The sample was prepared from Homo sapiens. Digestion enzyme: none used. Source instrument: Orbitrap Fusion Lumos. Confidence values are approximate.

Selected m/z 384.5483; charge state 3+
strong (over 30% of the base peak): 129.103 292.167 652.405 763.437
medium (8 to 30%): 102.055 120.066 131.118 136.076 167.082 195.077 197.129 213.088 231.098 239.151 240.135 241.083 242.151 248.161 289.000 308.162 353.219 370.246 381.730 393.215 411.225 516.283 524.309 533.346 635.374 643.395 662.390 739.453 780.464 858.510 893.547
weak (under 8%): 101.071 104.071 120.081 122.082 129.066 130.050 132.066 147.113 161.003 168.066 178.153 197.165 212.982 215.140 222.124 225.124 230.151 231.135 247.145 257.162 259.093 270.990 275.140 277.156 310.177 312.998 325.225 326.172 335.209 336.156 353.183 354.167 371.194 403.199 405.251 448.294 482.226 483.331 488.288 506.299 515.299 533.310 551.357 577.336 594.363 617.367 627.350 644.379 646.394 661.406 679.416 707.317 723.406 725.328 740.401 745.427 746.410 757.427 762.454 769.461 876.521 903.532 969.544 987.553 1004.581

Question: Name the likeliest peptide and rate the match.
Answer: EELQKIYKT
Reliability: 0.99
Lower-ranked matches: none

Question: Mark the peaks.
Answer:
y6-NH3	763.437
y5	652.405
y3	411.225
y2	248.161
b2-H2O	241.083
y1	120.066
y4	524.309
y7	893.547
y6	780.464
a1	102.055
y6-H2O(2+)	381.730
y3-H2O	393.215
imm. Y	136.076
y5-NH3	635.374
int. LQK	370.246
a2	231.098
int. KIYK	533.346
b3-H2O	354.167
y8-H2O	1004.581
int. KIY	405.251
imm. Q	101.071
int. LQKI	483.331
int. ELQ-H2O	353.183
y4-H2O	506.299
b2	259.093
int. ELQ	371.194
y2-H2O	230.151
y2-NH3	231.135
int. QKIY	533.310
y7-NH3	876.521
b6-H2O	723.406
b4-H2O	482.226
y6-H2O	762.454